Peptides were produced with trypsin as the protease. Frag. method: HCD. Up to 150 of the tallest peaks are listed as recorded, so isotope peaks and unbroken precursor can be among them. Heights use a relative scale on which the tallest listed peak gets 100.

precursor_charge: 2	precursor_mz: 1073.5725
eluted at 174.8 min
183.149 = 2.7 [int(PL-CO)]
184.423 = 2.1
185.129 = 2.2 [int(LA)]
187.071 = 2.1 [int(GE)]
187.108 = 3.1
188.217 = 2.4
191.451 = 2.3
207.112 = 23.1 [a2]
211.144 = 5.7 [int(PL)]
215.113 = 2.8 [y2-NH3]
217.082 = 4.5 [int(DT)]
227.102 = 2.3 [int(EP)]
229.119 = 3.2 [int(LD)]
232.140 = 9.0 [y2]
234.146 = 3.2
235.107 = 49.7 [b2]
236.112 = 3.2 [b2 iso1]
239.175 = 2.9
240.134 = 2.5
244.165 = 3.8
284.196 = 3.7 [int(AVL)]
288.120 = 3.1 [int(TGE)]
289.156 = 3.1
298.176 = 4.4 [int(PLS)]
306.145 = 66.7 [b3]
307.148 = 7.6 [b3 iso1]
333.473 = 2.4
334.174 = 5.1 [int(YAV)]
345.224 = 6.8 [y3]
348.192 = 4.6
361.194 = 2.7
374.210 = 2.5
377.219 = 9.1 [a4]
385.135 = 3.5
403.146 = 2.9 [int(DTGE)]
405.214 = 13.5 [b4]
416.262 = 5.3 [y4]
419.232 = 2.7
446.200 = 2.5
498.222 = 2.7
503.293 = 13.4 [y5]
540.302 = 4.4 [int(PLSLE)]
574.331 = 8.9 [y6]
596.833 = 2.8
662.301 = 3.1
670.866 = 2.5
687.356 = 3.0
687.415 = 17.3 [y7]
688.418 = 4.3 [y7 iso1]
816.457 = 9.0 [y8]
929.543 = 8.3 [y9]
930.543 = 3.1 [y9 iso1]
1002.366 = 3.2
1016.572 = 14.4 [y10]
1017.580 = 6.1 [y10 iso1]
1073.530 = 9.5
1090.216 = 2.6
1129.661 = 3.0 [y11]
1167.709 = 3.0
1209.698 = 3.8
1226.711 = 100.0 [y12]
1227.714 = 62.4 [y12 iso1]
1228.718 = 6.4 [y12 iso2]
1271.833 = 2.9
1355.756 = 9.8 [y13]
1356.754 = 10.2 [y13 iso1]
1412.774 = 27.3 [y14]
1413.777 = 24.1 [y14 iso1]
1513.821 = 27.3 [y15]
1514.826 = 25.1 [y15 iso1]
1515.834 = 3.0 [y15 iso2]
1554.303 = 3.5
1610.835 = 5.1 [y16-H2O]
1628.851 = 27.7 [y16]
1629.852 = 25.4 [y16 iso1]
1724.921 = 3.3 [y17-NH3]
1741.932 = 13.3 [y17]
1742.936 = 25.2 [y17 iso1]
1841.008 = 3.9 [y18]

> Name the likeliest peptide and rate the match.
AYAVLDTGEPLSLELASALGR (high)